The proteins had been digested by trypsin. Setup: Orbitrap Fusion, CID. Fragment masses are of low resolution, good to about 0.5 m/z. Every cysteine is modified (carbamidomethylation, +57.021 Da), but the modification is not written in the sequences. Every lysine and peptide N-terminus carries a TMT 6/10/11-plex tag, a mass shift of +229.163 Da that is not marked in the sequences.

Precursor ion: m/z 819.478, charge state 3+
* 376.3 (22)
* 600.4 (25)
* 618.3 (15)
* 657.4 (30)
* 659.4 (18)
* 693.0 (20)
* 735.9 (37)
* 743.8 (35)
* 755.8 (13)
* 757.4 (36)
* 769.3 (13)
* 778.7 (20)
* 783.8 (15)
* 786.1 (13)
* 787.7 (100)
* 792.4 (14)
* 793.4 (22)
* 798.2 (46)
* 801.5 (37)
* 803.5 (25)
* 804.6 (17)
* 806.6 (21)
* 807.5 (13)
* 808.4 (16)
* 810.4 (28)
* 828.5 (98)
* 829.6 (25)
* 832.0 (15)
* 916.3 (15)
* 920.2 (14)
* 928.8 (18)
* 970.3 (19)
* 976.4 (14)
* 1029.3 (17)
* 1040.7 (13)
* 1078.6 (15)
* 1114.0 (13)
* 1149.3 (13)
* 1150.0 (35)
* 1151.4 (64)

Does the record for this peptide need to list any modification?
Nope.

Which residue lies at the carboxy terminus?
The residue is lysine (K).

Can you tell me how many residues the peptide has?
Length: 16 residues.

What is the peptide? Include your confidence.
AGIEIQEGKEDPLLEK (high, 99%)

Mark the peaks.
376.3 y1; 600.4 b4 or y3-H2O; 618.3 y3; 693.0 b9^2; 743.8 y9^2; 757.4 b10^2; 808.4 y10^2; 810.4 y5-H2O; 828.5 y5; 829.6 y5 isotope; 920.2 b13^2 or y12-H2O^2; 928.8 y12^2; 1078.6 y15^2

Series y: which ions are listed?
y1, y3, y5, y9, y10, y12 and y15.

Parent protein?
Phosphatidylinositol-3,5-bisphosphate 3-phosphatase MTMR3 (MTMR3, Q13615), residues 710 to 725.

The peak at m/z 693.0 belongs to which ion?
The peak at m/z 693.0 is b9^2: the first 9 residues (AGIEIQEGK), charge 2+.

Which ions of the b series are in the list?
b9 and b10.